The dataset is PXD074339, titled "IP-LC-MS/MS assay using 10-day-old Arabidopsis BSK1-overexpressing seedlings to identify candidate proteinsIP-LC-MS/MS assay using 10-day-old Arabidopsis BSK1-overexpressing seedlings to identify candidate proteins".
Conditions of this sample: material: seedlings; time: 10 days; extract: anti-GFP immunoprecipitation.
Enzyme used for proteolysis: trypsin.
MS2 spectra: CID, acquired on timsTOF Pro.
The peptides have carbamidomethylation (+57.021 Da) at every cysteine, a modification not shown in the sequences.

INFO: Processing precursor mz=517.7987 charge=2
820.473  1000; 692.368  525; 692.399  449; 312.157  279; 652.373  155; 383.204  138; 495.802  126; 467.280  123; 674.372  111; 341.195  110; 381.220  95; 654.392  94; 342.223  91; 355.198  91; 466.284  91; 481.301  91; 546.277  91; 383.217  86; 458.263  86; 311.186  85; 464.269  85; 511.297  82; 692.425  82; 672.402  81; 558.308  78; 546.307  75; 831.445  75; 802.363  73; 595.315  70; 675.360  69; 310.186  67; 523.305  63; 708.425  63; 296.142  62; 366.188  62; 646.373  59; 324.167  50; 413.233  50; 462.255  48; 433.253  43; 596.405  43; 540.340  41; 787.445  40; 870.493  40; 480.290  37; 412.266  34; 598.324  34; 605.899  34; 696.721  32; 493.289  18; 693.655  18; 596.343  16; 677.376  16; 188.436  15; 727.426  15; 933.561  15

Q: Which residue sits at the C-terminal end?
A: Lysine, symbol K.

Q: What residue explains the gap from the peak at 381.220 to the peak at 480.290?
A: The gap comes to 99.070. The residue that fits is valine (V), residue mass 99.068.

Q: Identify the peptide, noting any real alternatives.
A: TIKPDVAYK
How sure: firm
Could also be: n/a

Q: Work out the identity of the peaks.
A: y2 at 310.19, y3 at 381.22, y8++ at 467.28, y4 at 480.29, y5 at 595.32, b6 at 654.39, y6-H2O at 674.37, y6 at 692.37, y7 at 820.47, b8-H2O at 870.49, y8 at 933.56

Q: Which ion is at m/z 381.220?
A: The peak at m/z 381.220 is assigned to y3, which represents the last 3 residues (AYK), charge 1+.